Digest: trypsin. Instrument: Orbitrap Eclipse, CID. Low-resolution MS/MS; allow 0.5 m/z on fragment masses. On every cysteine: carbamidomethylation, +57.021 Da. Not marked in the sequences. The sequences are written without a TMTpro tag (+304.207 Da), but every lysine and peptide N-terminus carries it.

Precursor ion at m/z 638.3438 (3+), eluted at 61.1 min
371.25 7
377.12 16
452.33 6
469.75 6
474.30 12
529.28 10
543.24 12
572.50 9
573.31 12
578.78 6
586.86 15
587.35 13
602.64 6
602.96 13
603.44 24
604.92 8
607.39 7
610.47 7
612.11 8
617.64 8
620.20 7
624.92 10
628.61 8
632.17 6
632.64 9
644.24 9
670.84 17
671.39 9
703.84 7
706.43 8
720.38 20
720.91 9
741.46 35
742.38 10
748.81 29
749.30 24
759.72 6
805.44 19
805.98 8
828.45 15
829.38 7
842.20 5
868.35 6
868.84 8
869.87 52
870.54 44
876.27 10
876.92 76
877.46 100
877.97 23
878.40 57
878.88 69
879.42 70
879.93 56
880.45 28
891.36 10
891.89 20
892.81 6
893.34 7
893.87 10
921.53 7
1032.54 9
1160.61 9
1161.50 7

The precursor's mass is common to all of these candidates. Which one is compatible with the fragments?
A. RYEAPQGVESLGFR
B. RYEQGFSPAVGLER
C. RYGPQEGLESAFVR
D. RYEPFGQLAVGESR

(B)

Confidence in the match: firm
Peaks accounted for: 371.25 is y7++ | 377.12 is b3++ | 469.75 is b5++ | 474.30 is y4 | 543.24 is b6++ | 573.31 is y5 | 586.86 is b7++ | 607.39 is b2-NH3 | 632.64 is precursor-H2O+++ | 644.24 is y6 | 670.84 is b9++ | 720.38 is b10++ | 741.46 is y7 | 742.38 is y7 M+1 | 748.81 is b11++ | 805.44 is b12++ | 828.45 is y8 | 829.38 is y8 M+1 | 869.87 is b13++ | 921.53 is b5-NH3 | 1032.54 is y10 | 1160.61 is y11 | 1161.50 is y11 M+1